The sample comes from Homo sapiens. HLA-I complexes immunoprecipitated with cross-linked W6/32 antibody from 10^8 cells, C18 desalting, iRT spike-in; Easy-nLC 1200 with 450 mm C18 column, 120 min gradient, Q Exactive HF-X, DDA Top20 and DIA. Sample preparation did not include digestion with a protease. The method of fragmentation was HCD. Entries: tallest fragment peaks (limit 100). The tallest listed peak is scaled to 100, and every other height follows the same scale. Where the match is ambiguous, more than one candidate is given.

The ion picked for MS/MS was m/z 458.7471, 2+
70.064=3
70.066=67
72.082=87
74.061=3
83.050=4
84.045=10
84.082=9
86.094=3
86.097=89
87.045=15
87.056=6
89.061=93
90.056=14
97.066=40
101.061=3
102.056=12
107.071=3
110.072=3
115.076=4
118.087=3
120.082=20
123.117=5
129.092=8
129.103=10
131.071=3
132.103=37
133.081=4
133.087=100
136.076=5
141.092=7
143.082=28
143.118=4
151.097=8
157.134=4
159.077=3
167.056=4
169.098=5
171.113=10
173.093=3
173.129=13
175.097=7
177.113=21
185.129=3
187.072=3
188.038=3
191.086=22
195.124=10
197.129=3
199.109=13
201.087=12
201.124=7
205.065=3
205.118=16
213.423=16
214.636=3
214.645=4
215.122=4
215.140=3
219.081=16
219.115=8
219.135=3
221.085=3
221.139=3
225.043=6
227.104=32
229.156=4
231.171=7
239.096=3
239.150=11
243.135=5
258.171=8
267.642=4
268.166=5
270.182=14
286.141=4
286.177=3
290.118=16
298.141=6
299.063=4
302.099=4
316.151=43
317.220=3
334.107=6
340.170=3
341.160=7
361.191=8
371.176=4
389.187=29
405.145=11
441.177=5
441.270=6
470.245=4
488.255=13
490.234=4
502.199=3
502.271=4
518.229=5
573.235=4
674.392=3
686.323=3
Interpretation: SMAVVIPEA (firm, 98%)
Mods: none; Chemical formula: C40H69N9O13S; Backbone bonds with an ion: 6 of 8; Source protein: SEC14-like protein 1 (SEC14L1, Q92503); Species: Homo sapiens; Observed mass: 915.480 Da; Order taken from the database: S1-M2, P7-E8
Annotated peaks:
70.066 imm(P)
72.082 imm(V)
84.045 imm(E-H2O)
86.097 imm(L/I)
90.056 y1
102.056 imm(E)
191.086 a2
201.087 y2-H2O
219.081 b2
270.182 internal-AVV
290.118 b3
298.141 y3-H2O
316.151 y3
361.191 a4
371.176 b4-H2O
389.187 b4
470.245 b5-H2O
488.255 b5